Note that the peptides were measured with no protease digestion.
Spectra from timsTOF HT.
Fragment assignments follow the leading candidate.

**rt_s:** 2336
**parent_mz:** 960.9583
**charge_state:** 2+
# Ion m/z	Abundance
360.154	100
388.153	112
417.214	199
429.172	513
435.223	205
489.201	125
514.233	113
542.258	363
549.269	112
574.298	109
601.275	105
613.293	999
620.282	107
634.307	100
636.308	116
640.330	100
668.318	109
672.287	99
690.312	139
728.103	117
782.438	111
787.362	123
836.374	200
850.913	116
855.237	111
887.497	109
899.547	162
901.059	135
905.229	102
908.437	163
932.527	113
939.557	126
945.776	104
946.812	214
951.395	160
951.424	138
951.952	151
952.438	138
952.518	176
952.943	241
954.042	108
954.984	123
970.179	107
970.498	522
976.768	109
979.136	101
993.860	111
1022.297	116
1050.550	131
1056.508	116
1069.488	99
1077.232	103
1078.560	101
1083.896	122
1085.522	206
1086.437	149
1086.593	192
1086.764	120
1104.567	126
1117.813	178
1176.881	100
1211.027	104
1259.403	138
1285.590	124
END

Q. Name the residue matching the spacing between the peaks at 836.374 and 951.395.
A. The interval measures 115.021 and matches aspartate (D), residue mass 115.027.

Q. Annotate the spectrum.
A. y4 429.17, y5 542.26, y6 613.29, y9 970.50, y10 1085.52, y12 1285.59, y15^2+ 787.36, b4 435.22, b5 549.27, b6 636.31, b8 836.37, b9 951.40, b16^2+ 850.91, b17^2+ 908.44, y12-H2O^2+ 634.31, b4-H2O 417.21, b7-NH3 690.31, parent-H2O^2+ 951.95, parent-NH3^2+ 952.44, int DPF 360.15, int EDPF 489.20, parent-NH3^2+ isotope 952.94

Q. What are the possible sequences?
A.
1. FSISNSAEDPFIAIHADS - 0.99

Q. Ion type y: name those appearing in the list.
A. y4, y5, y6, y9, y10, y12 and y15.

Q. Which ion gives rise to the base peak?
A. m/z: 613.293 | Ion: y6 | Description: the last 6 residues (AIHADS), charge 1+